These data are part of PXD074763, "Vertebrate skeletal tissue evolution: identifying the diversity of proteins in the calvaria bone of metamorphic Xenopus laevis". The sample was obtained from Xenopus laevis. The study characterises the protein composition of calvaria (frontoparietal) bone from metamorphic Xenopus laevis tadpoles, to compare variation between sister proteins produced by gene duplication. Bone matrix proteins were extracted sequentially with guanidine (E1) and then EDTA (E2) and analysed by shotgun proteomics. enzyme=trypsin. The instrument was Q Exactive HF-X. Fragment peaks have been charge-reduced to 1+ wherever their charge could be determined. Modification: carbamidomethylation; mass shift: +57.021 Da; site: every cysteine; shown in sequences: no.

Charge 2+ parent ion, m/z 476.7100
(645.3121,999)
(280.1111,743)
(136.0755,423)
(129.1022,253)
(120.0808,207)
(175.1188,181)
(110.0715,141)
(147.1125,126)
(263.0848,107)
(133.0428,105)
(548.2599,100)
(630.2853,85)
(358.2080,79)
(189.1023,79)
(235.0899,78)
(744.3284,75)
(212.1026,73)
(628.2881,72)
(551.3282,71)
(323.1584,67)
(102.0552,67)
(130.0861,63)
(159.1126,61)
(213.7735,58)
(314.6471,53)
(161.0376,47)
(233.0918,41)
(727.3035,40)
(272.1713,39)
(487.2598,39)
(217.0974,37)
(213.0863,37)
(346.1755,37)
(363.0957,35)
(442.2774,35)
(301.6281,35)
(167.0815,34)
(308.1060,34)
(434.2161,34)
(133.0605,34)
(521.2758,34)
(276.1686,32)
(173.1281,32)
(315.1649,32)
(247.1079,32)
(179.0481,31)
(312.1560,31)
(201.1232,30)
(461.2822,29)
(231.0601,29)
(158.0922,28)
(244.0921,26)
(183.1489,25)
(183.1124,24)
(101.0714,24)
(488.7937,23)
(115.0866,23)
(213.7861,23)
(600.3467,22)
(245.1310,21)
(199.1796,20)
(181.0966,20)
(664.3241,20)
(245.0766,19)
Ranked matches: {"CFPNMQR": "strong"}
PTMs: only the fixed ones
Formula: C39H61N13O11S2
Error: -0.0 ppm
Bond coverage: 4 of 6
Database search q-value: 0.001
Observed mass: 951.405 Da
Residues the ladder does not order: C1-F2, M5-Q6
Assignments:
* 645.3121 = y5
* 280.1111 = a2
* 120.0808 = F immonium
* 175.1188 = y1
* 133.0428 = a1
* 548.2599 = y4
* 212.1026 = int PN
* 628.2881 = y5-17
* 323.1584 = y5(2+)
* 314.6471 = y5-17(2+)
* 308.1060 = b2
* 434.2161 = y3
* 158.0922 = y1-17
* 101.0714 = Q immonium